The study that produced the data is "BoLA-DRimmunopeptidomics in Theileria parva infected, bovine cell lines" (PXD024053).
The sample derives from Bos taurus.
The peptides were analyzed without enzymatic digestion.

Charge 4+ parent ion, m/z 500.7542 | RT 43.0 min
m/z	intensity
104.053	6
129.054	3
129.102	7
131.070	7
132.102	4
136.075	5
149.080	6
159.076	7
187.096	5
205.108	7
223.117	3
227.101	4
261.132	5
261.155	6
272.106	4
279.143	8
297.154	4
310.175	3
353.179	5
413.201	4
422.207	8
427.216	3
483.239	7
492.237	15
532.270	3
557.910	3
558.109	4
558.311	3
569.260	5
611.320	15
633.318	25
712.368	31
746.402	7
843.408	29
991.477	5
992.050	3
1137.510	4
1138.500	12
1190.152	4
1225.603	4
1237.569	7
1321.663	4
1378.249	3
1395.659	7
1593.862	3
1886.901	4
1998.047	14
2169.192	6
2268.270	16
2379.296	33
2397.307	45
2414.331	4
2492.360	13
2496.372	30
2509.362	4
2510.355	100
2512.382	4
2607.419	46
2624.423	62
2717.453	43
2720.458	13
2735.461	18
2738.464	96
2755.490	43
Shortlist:
1. QSYLIHEHM[Oxidation]VITDRIE	0.90
Formula: C87H138N24O28S | Precursor error: +2.2 ppm | Explained intensity: 9% | Backbone bonds with an ion: 4 of 15 | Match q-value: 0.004 | Species: Bos taurus | Stretches of unproven order: Q1-I5, H6-V10, D13-E16
Fragment annotation: 633.318: y5+, 1138.500: b9-NH3+, 746.402: y6+, 1395.659: y11+, 1237.569: b10-NH3+, 104.053: imm(M), 136.075: imm(Y), 569.260: b9-H2O++, 1137.510: b9-H2O+, 532.270: y4+, 427.216: b7-H2O++